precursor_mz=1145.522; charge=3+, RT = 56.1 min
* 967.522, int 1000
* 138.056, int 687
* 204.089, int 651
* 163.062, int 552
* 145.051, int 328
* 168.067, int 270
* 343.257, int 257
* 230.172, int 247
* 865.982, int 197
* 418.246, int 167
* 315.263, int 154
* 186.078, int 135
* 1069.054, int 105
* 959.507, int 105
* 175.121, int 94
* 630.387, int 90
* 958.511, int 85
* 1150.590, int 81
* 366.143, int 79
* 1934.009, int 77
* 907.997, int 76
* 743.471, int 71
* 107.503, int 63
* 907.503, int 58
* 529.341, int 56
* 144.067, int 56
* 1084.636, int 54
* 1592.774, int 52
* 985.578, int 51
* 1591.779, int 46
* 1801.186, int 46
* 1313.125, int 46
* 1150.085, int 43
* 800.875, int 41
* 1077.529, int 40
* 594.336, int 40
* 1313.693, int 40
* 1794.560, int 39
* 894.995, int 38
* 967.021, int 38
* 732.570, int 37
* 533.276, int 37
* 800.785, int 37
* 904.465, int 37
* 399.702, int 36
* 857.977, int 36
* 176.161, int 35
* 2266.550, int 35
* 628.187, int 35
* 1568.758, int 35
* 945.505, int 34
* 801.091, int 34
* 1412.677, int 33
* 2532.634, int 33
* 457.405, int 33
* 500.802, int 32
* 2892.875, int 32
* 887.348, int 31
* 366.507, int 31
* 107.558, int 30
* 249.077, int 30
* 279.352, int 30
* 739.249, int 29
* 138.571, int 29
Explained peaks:
138.056  HexNAc fragment oxonium
144.067  HexNAc fragment oxonium
168.067  HexNAc-2H2O oxonium
175.121  y1
186.078  HexNAc-H2O oxonium
204.089  HexNAc oxonium
230.172  cleaved tag
315.263  a1
343.257  b1
366.143  HexHexNAc oxonium
418.246  y4
529.341  b2
533.276  y5
630.387  b3
743.471  b4
865.982  Y0²⁺
967.522  Y1²⁺
985.578  b6
1069.054  Y2²⁺
1084.636  b7
1150.085  Y3²⁺
1150.590  Y3²⁺ M+1
Leading candidate: (+229.16)-IWTLNQVNDTAAR with an N-glycan of about 1703 Da, composition not settled, taking the precursor as the M+1 isotope peak [0.90]
Neutral mass: 3433.544 Da

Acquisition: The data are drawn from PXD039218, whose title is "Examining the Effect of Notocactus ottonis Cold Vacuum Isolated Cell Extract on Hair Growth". Experimental condition: organism: Mus musculus; material: skin; treatment: vehicle (propylene glycol, ethanol, water); time: 1 week; fraction: 4. The digest was prepared with trypsin. The mass spectrometer used was Q Exactive, with HCD as the fragmentation method.